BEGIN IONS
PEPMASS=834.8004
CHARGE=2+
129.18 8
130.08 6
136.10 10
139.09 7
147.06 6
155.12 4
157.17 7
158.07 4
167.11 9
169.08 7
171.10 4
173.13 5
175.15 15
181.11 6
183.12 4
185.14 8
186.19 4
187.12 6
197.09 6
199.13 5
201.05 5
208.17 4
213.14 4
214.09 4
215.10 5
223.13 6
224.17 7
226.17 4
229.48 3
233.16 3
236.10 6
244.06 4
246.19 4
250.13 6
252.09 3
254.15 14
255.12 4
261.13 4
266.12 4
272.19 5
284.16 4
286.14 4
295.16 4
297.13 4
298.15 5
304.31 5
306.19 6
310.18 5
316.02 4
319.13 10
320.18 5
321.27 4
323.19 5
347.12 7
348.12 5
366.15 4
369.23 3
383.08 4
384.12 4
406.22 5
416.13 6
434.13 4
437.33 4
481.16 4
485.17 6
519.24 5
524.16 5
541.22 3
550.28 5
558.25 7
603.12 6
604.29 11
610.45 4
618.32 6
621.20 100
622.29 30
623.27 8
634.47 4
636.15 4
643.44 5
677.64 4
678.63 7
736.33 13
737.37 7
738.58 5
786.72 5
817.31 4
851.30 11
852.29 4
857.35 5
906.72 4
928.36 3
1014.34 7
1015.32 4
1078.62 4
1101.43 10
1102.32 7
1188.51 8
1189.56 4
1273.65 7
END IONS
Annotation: 621.20 y5; 622.29 y5+i; 175.15 y1; 736.33 y6; 851.30 y7; 604.29 y5-NH3; 136.10 immonium Y; 1101.43 y9; 1188.51 y10; 1014.34 y8; 1102.32 y9+i; 737.37 y6+i; 306.19 y2; 199.13 b2-H2O; 524.16 y4; 437.33 y3; 1015.32 y8+i; 852.29 y7+i; 366.15 b3-H2O; 286.14 b3-H3PO4; 383.08 b4-H3PO4; 1189.56 y10+i; 384.12 b3; 481.16 b4
Possible sequences:
  ESS[Phospho]PSSYDDPSMMR	0.70
  ES[Phospho]SPSSYDDPSMMR	0.30
These differ only in where the modification sits.
From protein: Protein prune homolog 2 (Prune2, Q52KR3); Position in protein: 1070-1083

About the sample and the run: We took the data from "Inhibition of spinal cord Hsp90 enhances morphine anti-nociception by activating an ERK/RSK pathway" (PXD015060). Biological source: Mus musculus. Sample details: material: spinal cord lysate; extract: SDS-PAGE gel slice, in-gel trypsin digest. Instrument | Orbitrap Fusion Lumos. Low-resolution MS/MS; allow 0.5 m/z on fragment masses.